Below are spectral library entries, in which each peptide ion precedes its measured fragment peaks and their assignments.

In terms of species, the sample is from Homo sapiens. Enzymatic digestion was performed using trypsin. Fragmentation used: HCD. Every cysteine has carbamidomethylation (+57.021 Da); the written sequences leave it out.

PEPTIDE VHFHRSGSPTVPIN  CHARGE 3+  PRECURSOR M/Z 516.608
110.072 : 22 imm. H;
129.102 : 40;
130.086 : 14;
133.061 : 100 y(1);
136.076 : 11;
143.081 : 10;
147.113 : 26;
159.092 : 12;
166.061 : 11;
169.097 : 9;
173.128 : 15;
183.149 : 46 int(PI-CO);
184.073 : 13;
209.139 : 8 a(2);
211.144 : 23 int(PI);
213.124 : 8;
220.108 : 12;
237.135 : 37 b(2);
326.169 : 11 y(3)-NH3;
343.198 : 19 y(3);
384.203 : 12 b(3);
402.699 : 41 b(7)-NH3++;
454.726 : 16 b(8)++;
531.772 : 12;
532.266 : 8;
539.779 : 9;
544.773 : 69 b(10)-H2O++;
553.778 : 65 b(10)++;
581.298 : 10;
589.317 : 24;
594.309 : 40 b(11)-H2O++;
603.312 : 62 b(11)++;
636.303 : 9;
651.838 : 10 b(12)++;
662.322 : 9;
707.337 : 14;
804.391 : 18 b(7)-NH3;
969.487 : 9;
1088.531 : 10 b(10)-H2O;
1205.615 : 10 b(11)
ID confidence: confident

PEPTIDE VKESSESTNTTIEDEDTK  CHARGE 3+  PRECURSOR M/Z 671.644
102.055 : 17 imm. E;
129.102 : 100 y(1)-H2O;
147.113 : 8 y(1);
157.098 : 7;
169.133 : 10;
171.076 : 9 int(ST-H2O);
187.144 : 9 int(TI-CO);
189.087 : 8 int(ST);
197.128 : 7 int(TI-H2O);
198.087 : 9 int(TN-H2O);
199.071 : 7 int(ES-H2O);
215.139 : 10 int(TI);
216.098 : 13 int(TN);
217.082 : 8 int(ES);
228.171 : 13 b(2);
243.134 : 7 int(IE);
248.160 : 48 y(2);
357.214 : 9 b(3);
363.186 : 10 y(3);
492.228 : 20 y(4);
523.243 : 12 b(10)-H2O++;
564.762 : 9;
565.253 : 8;
573.767 : 17 b(11)-H2O++;
607.257 : 34 y(5);
659.966 : 7;
660.318 : 13 b(6);
718.288 : 26 y(6)-H2O;
736.299 : 95 y(6);
848.393 : 9 b(8);
849.381 : 89 y(7);
901.427 : 6;
932.419 : 6 y(8)-H2O;
950.429 : 55 y(8);
962.440 : 14 b(9);
1051.470 : 15 y(9);
1146.524 : 18 b(11)-H2O;
1147.513 : 11 b(11)-NH3;
1148.501 : 6 y(10)-NH3;
1164.535 : 8 b(11)
ID confidence: confident

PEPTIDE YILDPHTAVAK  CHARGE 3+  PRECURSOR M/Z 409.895
101.071 : 9;
110.072 : 10 imm. H;
119.049 : 8;
120.081 : 17;
129.102 : 20 y(1)-H2O;
130.086 : 12 y(1)-NH3;
136.076 : 100 imm. Y;
147.044 : 4;
147.113 : 16 y(1);
166.061 : 7;
175.119 : 5;
183.113 : 5;
183.149 : 5;
185.092 : 6;
199.180 : 5;
201.123 : 7 y(2)-NH3;
208.616 : 5;
218.150 : 8 y(2);
229.118 : 4 int(LD);
235.119 : 21 int(PH);
239.113 : 4 int(HT);
249.159 : 52 a(2);
275.173 : 4;
277.154 : 11 b(2);
288.202 : 12;
304.678 : 8 y(6)-H2O++;
313.684 : 17 y(6)++;
353.206 : 12 y(7)-H2O++;
362.211 : 43 y(7)++;
388.254 : 4 y(4);
416.224 : 10;
485.308 : 10;
489.303 : 14 y(5);
499.287 : 4;
506.271 : 5 int(PHTAV);
577.307 : 4 int(PHTAVA);
607.320 : 9;
626.361 : 10 y(6);
655.410 : 5;
723.413 : 13 y(7)
ID confidence: confident

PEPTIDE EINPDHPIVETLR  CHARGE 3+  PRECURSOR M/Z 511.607
102.055 : 12 a(1);
110.072 : 60 imm. H;
120.081 : 44;
129.066 : 18;
129.102 : 25;
136.076 : 16;
147.113 : 14;
156.077 : 12;
169.097 : 17;
175.119 : 28 y(1);
187.108 : 17;
195.076 : 18;
197.128 : 58;
199.180 : 13;
215.102 : 20;
215.139 : 62 a(2);
221.128 : 61;
225.123 : 13 b(2)-H2O;
243.134 : 11 b(2);
249.123 : 25;
272.124 : 17;
339.202 : 11;
345.223 : 26;
350.146 : 18 int(PDH);
414.252 : 11 y(7)++;
482.780 : 17 y(8)++;
518.292 : 14 y(4);
546.285 : 13;
579.815 : 11 y(10)-H2O++;
588.821 : 25 y(10)++;
617.361 : 23 y(5);
637.338 : 24;
645.840 : 11 y(11)++;
646.355 : 10;
674.347 : 20;
773.415 : 39;
807.442 : 28;
827.497 : 100 y(7);
922.468 : 40;
964.549 : 16 y(8)
ID confidence: confident